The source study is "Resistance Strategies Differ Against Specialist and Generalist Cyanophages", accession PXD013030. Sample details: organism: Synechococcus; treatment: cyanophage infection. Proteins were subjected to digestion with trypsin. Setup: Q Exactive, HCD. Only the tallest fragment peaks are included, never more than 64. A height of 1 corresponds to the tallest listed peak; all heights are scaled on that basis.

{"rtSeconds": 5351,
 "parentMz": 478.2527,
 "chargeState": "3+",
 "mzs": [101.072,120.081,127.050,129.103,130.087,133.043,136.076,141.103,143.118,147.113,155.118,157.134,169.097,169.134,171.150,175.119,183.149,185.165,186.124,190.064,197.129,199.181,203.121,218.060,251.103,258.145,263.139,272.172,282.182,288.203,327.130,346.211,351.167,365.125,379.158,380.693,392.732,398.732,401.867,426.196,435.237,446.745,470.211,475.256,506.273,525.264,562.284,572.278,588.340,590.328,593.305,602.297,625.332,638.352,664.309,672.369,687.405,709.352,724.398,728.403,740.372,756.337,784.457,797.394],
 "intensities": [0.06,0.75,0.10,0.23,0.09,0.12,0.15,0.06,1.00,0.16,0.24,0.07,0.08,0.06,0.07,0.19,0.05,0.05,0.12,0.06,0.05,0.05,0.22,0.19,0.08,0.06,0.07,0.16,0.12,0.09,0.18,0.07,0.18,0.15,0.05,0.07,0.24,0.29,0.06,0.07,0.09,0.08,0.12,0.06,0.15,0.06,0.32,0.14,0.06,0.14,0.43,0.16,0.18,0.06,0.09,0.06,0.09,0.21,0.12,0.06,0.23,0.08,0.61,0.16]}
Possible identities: {"[+57.0215]-IKPGGDVFSEAQK": 0.45, "IK[+57.0215]PGGDVFSEAQK": 0.25}
Precursor neutral mass: 1431.736 Da
Peak labels under the best match: 147.113 (y1 +K); 346.211 (y3 +AQ); 475.256 (y4 +E); 562.284 (y5 +S); 709.352 (y6 +F); 625.332 (b6); 724.398 (b7 +V); 129.103 (y1-H2O); 130.087 (y1-NH3); 258.145 (y2-NH3); 282.182 (b2-NH3); 141.103 (b2-H2O^2); 143.118 (a1); 327.130 (internal PGGD); 426.196 (internal PGGDV); 101.072 (Imm-Q); 120.081 (Imm-F)